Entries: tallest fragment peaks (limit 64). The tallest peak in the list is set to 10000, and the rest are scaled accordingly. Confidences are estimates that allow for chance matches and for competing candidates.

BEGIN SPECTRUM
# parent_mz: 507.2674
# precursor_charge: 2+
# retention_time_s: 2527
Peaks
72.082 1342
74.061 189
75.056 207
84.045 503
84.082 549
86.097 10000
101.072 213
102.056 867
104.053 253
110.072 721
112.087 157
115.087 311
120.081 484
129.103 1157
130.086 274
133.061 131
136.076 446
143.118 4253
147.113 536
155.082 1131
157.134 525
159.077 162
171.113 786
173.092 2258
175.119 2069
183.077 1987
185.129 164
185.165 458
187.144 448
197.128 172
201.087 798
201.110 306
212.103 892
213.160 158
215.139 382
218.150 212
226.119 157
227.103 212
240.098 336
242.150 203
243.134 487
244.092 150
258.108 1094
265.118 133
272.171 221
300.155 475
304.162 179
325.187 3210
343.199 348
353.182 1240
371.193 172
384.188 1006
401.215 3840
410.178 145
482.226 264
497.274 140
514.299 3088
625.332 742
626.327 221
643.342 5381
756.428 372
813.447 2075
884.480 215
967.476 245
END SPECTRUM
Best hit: EAGIELPER, confident, 99%
Mods: none | Elemental formula: C43H72N12O16 | Backbone bonds with an ion: 8 of 8 | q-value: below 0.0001 | Source protein: Hydrogenobyrinate a,c-diamide synthase (cobB, A1B534) | Location: 180-188
Identified fragments: 84.045 = immonium E-H2O, 86.097 = immonium L/I, 102.056 = a1, 112.087 = immonium R-NH3, 143.118 = int GI-CO, 171.113 = int GI, 173.092 = a2, 175.119 = y1, 183.077 = b2-H2O, 201.087 = b2, 215.139 = int IE-CO, 227.103 = int PE, 240.098 = b3-H2O, 242.150 = int AGI, 243.134 = int IE, 258.108 = b3, 300.155 = int GIE, 304.162 = y2, 343.199 = a4, 353.182 = b4-H2O, 371.193 = b4, 384.188 = y3-NH3, 401.215 = y3, 482.226 = b5-H2O, 497.274 = y4-NH3, 514.299 = y4, 625.332 = y5-H2O, 643.342 = y5, 756.428 = y6, 813.447 = y7, 884.480 = y8

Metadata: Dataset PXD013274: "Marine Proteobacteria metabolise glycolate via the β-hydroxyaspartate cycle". The biological source of the sample is Paracoccus denitrificans PD1222. Experimental condition: strain: PD1222; material: cells; time: mid-exponential phase; extract: SDS lysate, tryptic peptides (SP3). Digestion was done with trypsin. Measured on Q Exactive.